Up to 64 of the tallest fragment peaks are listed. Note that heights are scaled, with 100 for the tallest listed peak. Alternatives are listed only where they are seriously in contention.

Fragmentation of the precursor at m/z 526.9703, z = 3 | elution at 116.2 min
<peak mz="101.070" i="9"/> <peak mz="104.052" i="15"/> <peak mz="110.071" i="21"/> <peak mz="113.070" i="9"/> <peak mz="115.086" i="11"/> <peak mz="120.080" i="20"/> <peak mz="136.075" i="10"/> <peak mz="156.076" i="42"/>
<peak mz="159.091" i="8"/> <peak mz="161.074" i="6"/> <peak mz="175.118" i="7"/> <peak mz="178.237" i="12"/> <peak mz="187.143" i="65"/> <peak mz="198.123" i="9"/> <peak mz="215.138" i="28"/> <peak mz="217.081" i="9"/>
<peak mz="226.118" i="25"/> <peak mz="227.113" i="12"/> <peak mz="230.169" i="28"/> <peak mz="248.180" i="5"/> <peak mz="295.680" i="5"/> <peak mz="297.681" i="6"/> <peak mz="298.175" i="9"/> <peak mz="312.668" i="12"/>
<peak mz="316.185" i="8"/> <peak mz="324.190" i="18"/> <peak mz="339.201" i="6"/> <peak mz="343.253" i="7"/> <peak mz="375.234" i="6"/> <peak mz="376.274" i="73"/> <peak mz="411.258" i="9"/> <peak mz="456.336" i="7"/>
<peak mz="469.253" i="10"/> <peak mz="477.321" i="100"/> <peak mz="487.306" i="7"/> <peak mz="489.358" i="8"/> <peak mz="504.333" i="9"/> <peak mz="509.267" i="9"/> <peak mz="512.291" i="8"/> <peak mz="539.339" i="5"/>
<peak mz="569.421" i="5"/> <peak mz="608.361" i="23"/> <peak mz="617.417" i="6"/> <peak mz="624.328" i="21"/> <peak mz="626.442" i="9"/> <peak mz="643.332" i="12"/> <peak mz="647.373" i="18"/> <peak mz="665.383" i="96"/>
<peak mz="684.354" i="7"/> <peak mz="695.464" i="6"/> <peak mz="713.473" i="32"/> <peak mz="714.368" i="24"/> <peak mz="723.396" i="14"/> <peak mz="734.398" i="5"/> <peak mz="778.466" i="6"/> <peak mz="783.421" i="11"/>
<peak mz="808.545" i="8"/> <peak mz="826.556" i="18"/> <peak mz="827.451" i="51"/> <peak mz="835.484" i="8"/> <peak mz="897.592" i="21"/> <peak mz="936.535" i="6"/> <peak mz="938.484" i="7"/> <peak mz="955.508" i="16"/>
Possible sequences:
- TLTIVDTGIGMTK(tmt) | 50%
- TLTLVDTGIGMTK(tmt) | 50%
Precursor neutral mass: 1577.889 Da
What each peak is, assuming the first: 104.052: Imm-M, 187.143: a2, 215.138: b2, 217.081: internal DT, 230.169: cleaved tag, 295.680: y3-H2O 2+, 298.175: b3-H2O, 316.185: b3, 324.190: y4-H2O 2+, 376.274: y1, 411.258: b4-H2O, 477.321: y2, 608.361: y3, 647.373: y4-H2O, 665.383: y4, 778.466: y5, 783.421: b8-H2O, 835.484: y6, 936.535: y7

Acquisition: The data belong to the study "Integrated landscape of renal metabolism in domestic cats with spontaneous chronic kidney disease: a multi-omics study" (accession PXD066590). The biological material was derived from Felis catus. The sample: material: kidney cortex. The digesting enzyme was trypsin. The mass spectrometer used for acquisition was Orbitrap Fusion Lumos.